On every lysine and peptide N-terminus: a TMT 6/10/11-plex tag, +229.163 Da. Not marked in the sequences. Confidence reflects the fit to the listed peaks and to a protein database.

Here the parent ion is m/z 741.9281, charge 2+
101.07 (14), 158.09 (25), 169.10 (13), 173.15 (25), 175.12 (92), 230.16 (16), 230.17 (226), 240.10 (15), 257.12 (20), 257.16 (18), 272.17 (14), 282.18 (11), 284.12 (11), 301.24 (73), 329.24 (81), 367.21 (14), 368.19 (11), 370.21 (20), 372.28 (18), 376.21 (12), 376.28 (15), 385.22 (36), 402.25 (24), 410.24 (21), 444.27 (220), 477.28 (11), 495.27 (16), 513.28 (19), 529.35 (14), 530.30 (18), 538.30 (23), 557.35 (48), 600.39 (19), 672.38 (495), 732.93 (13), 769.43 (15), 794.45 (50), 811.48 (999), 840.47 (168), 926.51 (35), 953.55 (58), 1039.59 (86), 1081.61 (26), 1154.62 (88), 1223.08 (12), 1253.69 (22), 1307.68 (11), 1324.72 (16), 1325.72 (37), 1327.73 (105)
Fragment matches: 101.07: immonium Q; 158.09: y(1)-17; 169.10: int(PA); 175.12: y(1); 230.17: intact tag; 257.12: int(QQ); 257.16: y(2)-17; 282.18: int(PAI); 284.12: int(DPA); 301.24: a(1); 329.24: b(1); 370.21: int(IQQ); 385.22: y(3)-17; 402.25: y(3); 410.24: int(PAIQ); 444.27: b(2); 513.28: y(4)-17; 529.35: a(3); 530.30: y(4); 538.30: int(PAIQQ); 557.35: b(3); 672.38: b(4); 732.93: parent-18(2+); 769.43: b(5); 794.45: y(7)-17; 811.48: y(7); 840.47: b(6); 926.51: y(8); 953.55: b(7); 1039.59: y(9); 1081.61: b(8); 1154.62: y(10)
First choice: VDIDPAIQQVR
Conf.: 0.99
PTMs: only the fixed ones; Calculated monoisotopic mass: 1481.8405 Da; Intensity explained: 89%; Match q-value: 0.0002; Species: Canis lupus; Measured neutral mass: 1481.842 Da; Order taken from the database: Q9-V10

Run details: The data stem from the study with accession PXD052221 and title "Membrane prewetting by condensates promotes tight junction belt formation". The analysed material came from Canis lupus familiaris. Experimental condition: strain: MDCK-II. Digested with trypsin. The instrument in this experiment was Orbitrap Fusion Lumos.